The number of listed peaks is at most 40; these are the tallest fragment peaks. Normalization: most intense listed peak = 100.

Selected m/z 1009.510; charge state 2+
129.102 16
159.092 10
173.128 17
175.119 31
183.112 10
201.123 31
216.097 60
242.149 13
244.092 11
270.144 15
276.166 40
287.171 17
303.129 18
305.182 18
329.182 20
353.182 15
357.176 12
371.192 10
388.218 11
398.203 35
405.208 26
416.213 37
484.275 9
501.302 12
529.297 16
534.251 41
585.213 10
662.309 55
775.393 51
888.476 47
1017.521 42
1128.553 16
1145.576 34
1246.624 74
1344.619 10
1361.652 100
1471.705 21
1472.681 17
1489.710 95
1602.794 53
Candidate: LSSQLQDTQELLQEETR
Assignment confidence: confident
Next best: none
Calculated mass: 2016.9964 Da
Intensity explained: 94%
Cleavages seen: 14 of 16
Precursor neutral mass: 2017.005 Da
Fragment assignments:
* 173.13 = a_2
* 175.12 = y_1
* 183.11 = b_2-H2O
* 201.12 = b_2
* 216.10 = internal-SQ
* 242.15 = internal-QL
* 244.09 = internal-QD
* 270.14 = b_3-H2O
* 276.17 = y_2
* 303.13 = internal-SSQ
* 329.18 = internal-SQL
* 353.18 = internal-QEL-H2O
* 357.18 = internal-LQD
* 371.19 = internal-QEL
* 388.22 = a_4
* 398.20 = b_4-H2O
* 405.21 = y_3
* 416.21 = b_4
* 484.28 = internal-QELL
* 501.30 = a_5
* 529.30 = b_5
* 534.25 = y_4
* 662.31 = y_5
* 775.39 = y_6
* 888.48 = y_7
* 1017.52 = y_8
* 1128.55 = y_9-NH3
* 1145.58 = y_9
* 1246.62 = y_10
* 1344.62 = y_11-NH3
* 1361.65 = y_11
* 1471.71 = y_12-H2O
* 1472.68 = y_12-NH3
* 1489.71 = y_12
* 1602.79 = y_13

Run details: The sample was obtained from Homo sapiens. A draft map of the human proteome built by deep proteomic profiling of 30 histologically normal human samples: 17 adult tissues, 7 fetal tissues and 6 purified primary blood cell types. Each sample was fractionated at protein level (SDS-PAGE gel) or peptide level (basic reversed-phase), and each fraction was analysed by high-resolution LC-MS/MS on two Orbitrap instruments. Sample conditions: clinical group: histologically normal; time: adult; material: rectum; extract: basic reversed-phase peptide fractionation; method: basic reversed-phase fractionation, LTQ Orbitrap Elite; fraction: 03. Spectra were acquired by HCD fragmentation.